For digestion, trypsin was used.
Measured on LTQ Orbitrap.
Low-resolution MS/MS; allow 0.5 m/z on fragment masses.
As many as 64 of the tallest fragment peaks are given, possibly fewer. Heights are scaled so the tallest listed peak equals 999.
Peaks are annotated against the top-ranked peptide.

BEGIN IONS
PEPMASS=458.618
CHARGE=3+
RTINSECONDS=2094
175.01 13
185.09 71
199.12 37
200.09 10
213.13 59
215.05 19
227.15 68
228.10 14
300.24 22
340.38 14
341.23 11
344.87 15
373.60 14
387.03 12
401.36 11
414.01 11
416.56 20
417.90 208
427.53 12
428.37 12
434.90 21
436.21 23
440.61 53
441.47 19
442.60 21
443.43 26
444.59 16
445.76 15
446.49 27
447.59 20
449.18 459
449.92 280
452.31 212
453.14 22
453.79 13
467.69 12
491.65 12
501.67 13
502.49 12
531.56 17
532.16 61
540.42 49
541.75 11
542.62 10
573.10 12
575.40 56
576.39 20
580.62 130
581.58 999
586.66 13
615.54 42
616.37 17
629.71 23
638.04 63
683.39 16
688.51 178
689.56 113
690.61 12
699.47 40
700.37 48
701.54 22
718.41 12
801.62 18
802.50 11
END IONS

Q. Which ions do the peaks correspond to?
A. y4 = 446.49; y7++ +YKP = 417.90; y9++ +ID = 532.16; y10++ +V = 581.58; y11++ +I = 638.04; b2 +VI = 213.13; b5 +VID = 540.42

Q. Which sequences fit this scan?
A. VIVIDYKPTVVK, probability 95%

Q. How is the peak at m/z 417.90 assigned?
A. Assignment for m/z 417.90: y7++, i.e. the last 7 residues (YKPTVVK), charge 2+.